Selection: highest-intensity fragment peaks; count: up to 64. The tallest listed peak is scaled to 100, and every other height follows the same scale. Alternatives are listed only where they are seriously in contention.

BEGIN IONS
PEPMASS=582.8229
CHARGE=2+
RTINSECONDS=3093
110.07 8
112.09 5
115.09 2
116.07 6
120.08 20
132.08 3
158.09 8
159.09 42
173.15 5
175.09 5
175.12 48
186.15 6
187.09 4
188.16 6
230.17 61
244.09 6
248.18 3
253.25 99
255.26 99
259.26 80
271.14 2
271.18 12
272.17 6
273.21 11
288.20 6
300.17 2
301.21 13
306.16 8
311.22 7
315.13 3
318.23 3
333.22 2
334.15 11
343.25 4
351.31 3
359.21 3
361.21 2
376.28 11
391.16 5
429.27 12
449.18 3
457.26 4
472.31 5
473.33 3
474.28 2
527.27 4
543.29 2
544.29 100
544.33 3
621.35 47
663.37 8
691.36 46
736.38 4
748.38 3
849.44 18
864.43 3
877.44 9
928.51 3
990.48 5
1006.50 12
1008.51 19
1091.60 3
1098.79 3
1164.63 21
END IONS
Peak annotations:
  175.12 y1+ +R
  288.20 y2+ +I
  474.28 y3+ +W
  621.35 y4+ +F
  736.38 y5+ +D
  864.43 y6+ +Q
  301.21 b1+ +(+229.16)-A
  429.27 b2+ +Q
  544.29 b3+ +D
  691.36 b4+ +F
  877.44 b5+ +W
  158.09 y1-NH3+
  271.18 y2-NH3+
  457.26 y3-NH3+
  527.27 b3-NH3+
  273.21 a1+
  663.37 a4+
  849.44 a5+
  1164.63 prec+
  244.09 int. QD
  272.17 int. WI-CO
  300.17 int. WI
  306.16 int. FW-CO
  334.15 int. FW
  391.16 int. QDF
  449.18 int. DFW
  112.09 immonium R-NH3
  120.08 immonium F
  159.09 immonium W
  230.17 tag ion
Peptide matches:
#1 (+229.16)-AQDFWIR (near certain)
Chemical formula: C52[13C]4H82N13[15N]O13
Monoisotopic mass: 1163.6290 Da
Precursor mass error: +1.9 ppm
Residues the ladder does not order: none

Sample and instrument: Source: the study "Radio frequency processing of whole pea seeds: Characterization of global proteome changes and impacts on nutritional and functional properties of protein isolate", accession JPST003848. Material from Lathyrus oleraceus subsp. oleraceus was analysed. The sample: material: seed protein isolate. The protein sample was treated with trypsin for digestion. Measurements were performed with Q Exactive as the instrument.